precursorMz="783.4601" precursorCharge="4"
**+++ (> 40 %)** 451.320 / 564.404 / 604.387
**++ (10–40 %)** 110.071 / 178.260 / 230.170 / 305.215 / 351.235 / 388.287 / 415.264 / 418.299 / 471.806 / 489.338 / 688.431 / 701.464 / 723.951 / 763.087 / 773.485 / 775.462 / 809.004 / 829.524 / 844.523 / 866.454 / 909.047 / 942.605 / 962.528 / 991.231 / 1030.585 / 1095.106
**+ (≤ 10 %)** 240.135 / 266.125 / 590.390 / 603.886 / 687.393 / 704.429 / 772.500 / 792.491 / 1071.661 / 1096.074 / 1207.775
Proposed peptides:
  [+304.2071]-LASQAK[+304.2071]PAAVAAENEEIGAHIK[+304.2071]: 99%
Precursor error: +4.6 ppm | Share of listed intensity explained: 83% | Bond coverage: 18 of 21 | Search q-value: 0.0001 | Order not shown by the fragments: S3-Q4, P7-A8, N14-E15
Matched peaks: {"b6^2+": 604.387, "y1": 451.320, "y2": 564.404, "b10^2+": 773.485, "y5": 829.524, "y3": 701.464, "b9^2+": 723.951, "b11^2+": 809.004, "y3^2+": 351.235, "b16^2+": 1095.106, "imm H": 110.071, "b8^2+": 688.431, "cleaved tag": 305.215, "b1": 418.299, "y5^2+": 415.264, "b13^2+": 909.047, "b5": 775.462, "b12^2+": 844.523, "y6": 942.605, "b15^2+": 1030.585, "y6^2+": 471.806, "y16^2+": 962.528, "b2": 489.338, "b4": 704.429, "y4": 772.500, "int. PAA": 240.135, "b6": 1207.775, "int. GAH": 266.125}

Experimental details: The sample originates from Mus musculus. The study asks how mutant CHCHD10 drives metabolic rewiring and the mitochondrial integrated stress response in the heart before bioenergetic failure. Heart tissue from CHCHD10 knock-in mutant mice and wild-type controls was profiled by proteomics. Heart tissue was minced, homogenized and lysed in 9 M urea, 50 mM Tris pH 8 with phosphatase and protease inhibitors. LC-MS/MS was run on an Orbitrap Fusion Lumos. Sample details: material: heart. Digestion was done with trypsin. The measurements used Orbitrap Fusion Lumos as the mass spectrometer and HCD for fragmentation.